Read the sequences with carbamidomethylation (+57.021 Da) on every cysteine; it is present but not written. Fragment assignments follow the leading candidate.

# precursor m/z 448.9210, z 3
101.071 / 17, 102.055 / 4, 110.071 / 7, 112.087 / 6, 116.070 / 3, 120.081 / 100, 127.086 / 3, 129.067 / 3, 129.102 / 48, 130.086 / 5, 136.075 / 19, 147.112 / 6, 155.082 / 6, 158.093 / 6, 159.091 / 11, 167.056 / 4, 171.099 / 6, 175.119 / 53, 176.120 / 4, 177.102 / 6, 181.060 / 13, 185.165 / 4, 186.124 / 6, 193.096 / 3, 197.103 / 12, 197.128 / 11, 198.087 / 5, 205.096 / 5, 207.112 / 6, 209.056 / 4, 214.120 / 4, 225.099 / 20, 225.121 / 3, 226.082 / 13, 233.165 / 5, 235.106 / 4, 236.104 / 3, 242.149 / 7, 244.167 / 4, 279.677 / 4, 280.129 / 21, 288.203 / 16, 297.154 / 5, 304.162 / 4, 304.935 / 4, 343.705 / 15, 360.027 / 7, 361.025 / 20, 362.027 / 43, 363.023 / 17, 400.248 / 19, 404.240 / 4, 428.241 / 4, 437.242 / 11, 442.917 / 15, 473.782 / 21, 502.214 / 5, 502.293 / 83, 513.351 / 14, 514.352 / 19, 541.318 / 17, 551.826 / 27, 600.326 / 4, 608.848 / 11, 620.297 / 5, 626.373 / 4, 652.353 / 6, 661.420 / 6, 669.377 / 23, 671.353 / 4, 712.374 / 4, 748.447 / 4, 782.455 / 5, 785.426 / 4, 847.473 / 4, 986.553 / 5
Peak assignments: {"175.119": "y_1 +R", "279.677": "y_4²⁺ +LNR", "343.705": "y_5²⁺ +Q", "400.248": "y_6²⁺ +I", "473.782": "y_7²⁺ +F", "502.293": "y_8²⁺ +G", "551.826": "y_9²⁺ +V", "608.848": "y_10²⁺ +N", "158.093": "y_1-NH3", "541.318": "y_4-NH3", "669.377": "y_5-NH3", "782.455": "y_6-NH3", "986.553": "y_8-NH3", "225.099": "b_2-H2O", "226.082": "b_2-NH3", "101.071": "a_1", "442.917": "prec-H2O³⁺", "177.102": "internal-GF-CO", "186.124": "internal-NV-CO", "205.096": "internal-GF", "214.120": "internal-NV", "242.149": "internal-IQ", "112.087": "imm R-NH3", "120.081": "imm F"}
ID: QNVGFIQLNRR (0.99)
PTMs: none | Bond coverage: 8 of 10 | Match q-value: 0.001 | Source protein: Enoyl-CoA hydratase, mitochondrial (DPMN_190724, A0A9D4B6D9) | Location: 17-27 | Species: Dreissena polymorpha

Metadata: The sample is from Dreissena polymorpha. The study looks for immune proteins of the zebra mussel Dreissena polymorpha by exposing pooled hemolymph ex vivo for 4 h to the protozoan Cryptosporidium parvum or to RNA poly I:C (a virus mimic), against unexposed controls. Hemocytes and plasma were analysed separately by label-free shotgun proteomics, with five replicates per condition and compartment. The digest was prepared with trypsin. Tandem mass spectra were obtained on Q Exactive HF.